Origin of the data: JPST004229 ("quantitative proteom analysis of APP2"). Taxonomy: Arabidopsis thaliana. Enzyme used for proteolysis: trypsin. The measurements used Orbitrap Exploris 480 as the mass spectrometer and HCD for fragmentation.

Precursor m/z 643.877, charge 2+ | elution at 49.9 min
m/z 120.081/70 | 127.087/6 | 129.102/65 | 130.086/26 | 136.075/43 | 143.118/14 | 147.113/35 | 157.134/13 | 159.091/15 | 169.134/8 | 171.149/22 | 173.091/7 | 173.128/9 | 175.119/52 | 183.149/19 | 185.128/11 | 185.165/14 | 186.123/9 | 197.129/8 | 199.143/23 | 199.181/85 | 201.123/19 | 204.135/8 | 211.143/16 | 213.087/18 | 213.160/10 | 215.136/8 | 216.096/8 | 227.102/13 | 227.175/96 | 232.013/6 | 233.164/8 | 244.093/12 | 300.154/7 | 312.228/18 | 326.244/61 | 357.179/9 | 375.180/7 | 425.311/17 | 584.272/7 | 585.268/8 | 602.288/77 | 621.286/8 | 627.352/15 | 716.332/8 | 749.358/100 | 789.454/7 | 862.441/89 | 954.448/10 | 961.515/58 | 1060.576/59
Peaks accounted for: y(1) = 175.119; y(6) = 602.288; y(7) = 749.358; y(7)(2+) = 375.180; y(8) = 862.441; y(9) = 961.515; y(10) = 1060.576; b(2) = 227.175; b(3) = 326.244; b(4) = 425.311; y(6)-H2O = 584.272; y(6)-NH3 = 585.268; a(2) = 199.181; int VV-CO = 171.149; int IV-CO = 185.165; int VV = 199.143; int IV = 213.160; int GGE = 244.093; int IVV = 312.228; imm F = 120.081
Plausible peptides:
* LIVVIFPSGGER (secure, 99%)
PTMs: none
Calculated monoisotopic mass: 1285.7394 Da
Explained intensity: 66%
Cleavages seen: 6 of 11
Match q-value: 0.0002
Measured neutral mass: 1285.739 Da